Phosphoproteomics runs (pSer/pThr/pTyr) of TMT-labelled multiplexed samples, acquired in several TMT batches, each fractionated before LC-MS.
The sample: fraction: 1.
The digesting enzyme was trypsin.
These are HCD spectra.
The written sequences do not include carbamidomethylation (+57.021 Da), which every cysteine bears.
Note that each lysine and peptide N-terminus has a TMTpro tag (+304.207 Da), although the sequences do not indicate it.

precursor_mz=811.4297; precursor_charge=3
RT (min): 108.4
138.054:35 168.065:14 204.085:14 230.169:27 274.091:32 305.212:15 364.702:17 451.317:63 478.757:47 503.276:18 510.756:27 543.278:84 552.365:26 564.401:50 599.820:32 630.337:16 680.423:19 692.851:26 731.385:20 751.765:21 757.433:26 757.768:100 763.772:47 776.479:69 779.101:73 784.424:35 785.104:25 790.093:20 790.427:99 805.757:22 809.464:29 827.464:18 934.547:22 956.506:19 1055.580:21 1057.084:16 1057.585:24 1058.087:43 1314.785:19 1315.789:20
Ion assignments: y1 451.317; y2 564.401; y4 776.479; y6 934.547; y10 1314.785; b2-CH4SO 503.276; b4-CH4SO 731.385; b6-H3PO4 2+ 510.756; prec-CH4SO 3+ 790.093; prec-NH3 3+ 805.757; whole tag 305.212; y10 isotope 1315.789
Potential peptides: {"M[+15.9949]DIDRS[+79.9663]PGLLGTPDLK": "55%"}
Neutral mass: 2431.267 Da